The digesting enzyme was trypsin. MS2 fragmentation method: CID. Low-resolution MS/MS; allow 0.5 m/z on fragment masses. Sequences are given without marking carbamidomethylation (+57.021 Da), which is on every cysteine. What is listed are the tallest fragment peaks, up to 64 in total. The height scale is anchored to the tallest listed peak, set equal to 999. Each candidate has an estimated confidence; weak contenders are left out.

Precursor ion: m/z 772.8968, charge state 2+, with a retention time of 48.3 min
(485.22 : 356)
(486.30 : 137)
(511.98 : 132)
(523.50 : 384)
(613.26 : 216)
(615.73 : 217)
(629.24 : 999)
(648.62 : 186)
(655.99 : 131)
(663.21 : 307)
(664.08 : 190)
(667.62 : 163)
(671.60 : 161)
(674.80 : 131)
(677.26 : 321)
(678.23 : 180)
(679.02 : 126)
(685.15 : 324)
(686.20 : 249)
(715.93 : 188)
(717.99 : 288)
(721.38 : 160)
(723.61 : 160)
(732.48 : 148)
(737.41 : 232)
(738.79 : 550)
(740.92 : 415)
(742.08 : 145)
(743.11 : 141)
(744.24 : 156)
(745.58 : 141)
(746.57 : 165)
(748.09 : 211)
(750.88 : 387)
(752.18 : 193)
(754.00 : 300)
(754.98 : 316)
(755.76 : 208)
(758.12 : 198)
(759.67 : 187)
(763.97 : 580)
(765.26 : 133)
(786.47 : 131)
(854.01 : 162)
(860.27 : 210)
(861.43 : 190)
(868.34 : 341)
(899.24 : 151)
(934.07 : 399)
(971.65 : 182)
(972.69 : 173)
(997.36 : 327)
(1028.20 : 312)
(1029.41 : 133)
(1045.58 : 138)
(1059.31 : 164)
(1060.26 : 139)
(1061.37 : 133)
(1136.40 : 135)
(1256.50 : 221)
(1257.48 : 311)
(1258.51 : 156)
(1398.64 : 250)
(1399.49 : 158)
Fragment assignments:
- y9(2+), 523.50
- y11(2+), 629.24
- y6, 677.26
- y6 iso1, 678.23
- precursor-H2O(2+), 763.97
- b7, 868.34
- b8-H2O, 997.36
- y9, 1045.58
- b10, 1256.50
- y11, 1257.48
- y11 iso1, 1258.51
- b12, 1398.64
- b12 iso1, 1399.49
Peptide: WTPDRPDFLQAAK [50%]; alternatively WTPDRPDFIQAAK [50%]
The sequence fits with Ile and with Leu.